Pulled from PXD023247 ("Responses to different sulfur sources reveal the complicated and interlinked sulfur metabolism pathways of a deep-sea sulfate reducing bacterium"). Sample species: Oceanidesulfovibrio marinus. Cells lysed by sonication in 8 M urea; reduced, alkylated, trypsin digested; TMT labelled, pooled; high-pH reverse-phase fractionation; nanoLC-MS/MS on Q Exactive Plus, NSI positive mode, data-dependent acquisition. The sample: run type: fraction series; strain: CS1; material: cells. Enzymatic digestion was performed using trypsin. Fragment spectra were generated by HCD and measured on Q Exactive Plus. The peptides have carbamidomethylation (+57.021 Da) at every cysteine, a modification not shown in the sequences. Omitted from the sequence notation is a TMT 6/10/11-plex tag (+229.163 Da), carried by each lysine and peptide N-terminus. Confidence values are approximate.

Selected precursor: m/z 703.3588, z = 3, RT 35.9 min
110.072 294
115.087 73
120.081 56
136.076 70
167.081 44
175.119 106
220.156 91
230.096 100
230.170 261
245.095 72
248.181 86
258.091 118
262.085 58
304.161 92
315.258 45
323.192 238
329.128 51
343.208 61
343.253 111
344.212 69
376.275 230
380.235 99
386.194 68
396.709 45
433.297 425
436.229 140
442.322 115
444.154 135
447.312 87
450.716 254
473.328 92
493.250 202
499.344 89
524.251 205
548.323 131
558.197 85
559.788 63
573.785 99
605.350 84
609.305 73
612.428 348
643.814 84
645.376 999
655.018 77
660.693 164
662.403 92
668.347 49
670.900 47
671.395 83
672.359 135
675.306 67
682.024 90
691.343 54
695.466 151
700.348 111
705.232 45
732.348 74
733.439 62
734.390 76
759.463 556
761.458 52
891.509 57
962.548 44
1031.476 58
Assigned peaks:
m/z 376.275: y1 +K
m/z 433.297: y2 +G
m/z 548.323: y3 +D
m/z 645.376: y4 +P
m/z 323.192: y4++
m/z 396.709: y5++ +M[Oxidation]
m/z 675.306: y10++
m/z 343.253: b1 +I
m/z 442.322: b2 +V
m/z 499.344: b3 +G
m/z 612.428: b4 +L
m/z 759.463: b5 +M[Oxidation]
m/z 695.466: b5-CH4SO
m/z 315.258: a1
m/z 682.024: precursor-CH4SO+++
m/z 230.096: PC-CO internal
m/z 245.095: M[Oxidation]P internal
m/z 258.091: PC internal
m/z 262.085: NM[Oxidation] internal
m/z 329.128: PCA internal
m/z 444.154: PCAD internal
m/z 558.197: PCADN internal
m/z 705.232: PCADNM[Oxidation] internal
m/z 230.170: intact tag
Best hit: IVGLM[Oxidation]PCADNM[Oxidation]PDGK
Confidence in the match: 99%
Theoretical neutral mass: 2107.0518 Da | Intensity explained: 54% | Species: Oceanidesulfovibrio marinus
Likely also present: ICMHEFVASAASQAK (3+), giving y2 447.312, y4 662.403, y5 733.439, y7 891.509, y8 962.548